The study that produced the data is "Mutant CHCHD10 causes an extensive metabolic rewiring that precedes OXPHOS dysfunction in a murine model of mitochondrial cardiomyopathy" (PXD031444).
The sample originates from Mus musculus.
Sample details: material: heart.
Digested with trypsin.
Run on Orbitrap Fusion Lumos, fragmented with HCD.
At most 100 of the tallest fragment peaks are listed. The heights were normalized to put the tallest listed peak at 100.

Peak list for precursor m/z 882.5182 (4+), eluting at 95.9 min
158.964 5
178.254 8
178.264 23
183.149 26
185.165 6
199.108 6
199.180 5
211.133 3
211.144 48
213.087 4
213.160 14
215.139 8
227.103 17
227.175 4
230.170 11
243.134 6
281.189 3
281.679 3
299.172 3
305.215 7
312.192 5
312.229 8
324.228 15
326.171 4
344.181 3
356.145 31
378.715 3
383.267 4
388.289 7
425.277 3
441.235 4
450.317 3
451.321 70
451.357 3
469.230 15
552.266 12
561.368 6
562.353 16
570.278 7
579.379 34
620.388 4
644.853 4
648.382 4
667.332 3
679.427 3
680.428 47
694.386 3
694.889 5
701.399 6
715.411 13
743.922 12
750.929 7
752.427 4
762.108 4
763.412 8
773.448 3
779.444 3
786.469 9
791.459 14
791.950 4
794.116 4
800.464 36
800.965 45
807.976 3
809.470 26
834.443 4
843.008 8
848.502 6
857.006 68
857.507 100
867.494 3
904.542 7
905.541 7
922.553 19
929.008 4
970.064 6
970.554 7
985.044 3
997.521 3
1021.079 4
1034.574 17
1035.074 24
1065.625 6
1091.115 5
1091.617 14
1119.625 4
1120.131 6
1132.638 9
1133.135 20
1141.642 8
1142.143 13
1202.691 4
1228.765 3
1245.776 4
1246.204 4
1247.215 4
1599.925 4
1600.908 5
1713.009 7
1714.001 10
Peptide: VLVAQHDAYK[TMTpro]GLLPEELTPLILETQK[TMTpro] 99%
Theoretical neutral mass: 3526.0308 Da | Precursor error: +3.7 ppm | Bonds covered: 19 of 25 | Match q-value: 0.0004 | Order taken from the database: V1-L2, Q5-H6, P14-E16, P19-I21
Peaks accounted for: 451.321 y1; 579.379 y2; 680.428 y3; 809.470 y4; 922.553 y5; 1245.776 y8; 213.160 b2; 312.229 b3; 383.267 b4; 648.382 b6; 763.412 b7; 834.443 b8; 997.521 b9; 715.411 b10(2+); 743.922 b11(2+); 1599.925 b12; 800.464 b12(2+); 1713.009 b13; 857.006 b13(2+); 1034.574 b16(2+); 1091.115 b17(2+); 1141.642 b18(2+); 561.368 y2-H2O; 562.353 y2-NH3; 281.679 y2-NH3(2+); 791.459 y4-H2O; 904.542 y5-H2O; 786.469 y11-NH3(2+); 791.950 b12-NH3(2+); 1132.638 b18-H2O(2+); 1133.135 b18-NH3(2+); 185.165 a2; 620.388 a6; 183.149 int. LP-CO; 199.108 int. TP; 199.180 int. LL-CO; 211.144 int. LP; 215.139 int. LT; 227.103 int. PE; 227.175 int. LL; 243.134 int. EL; 299.172 int. VAQ; 312.192 int. LTP; 324.228 int. LLP; 326.171 int. ELT-H2O; 344.181 int. ELT; 356.145 int. PEE; 425.277 int. LTPL; 441.235 int. ELTP; 469.230 int. LPEE; 570.278 int. PEELT; 667.332 int. PEELTP; 305.215 intact tag; 800.965 b12(2+) isotope; 857.507 b13(2+) isotope; 905.541 y5-H2O isotope; 1035.074 b16(2+) isotope; 1142.143 b18(2+) isotope; 1714.001 b13 isotope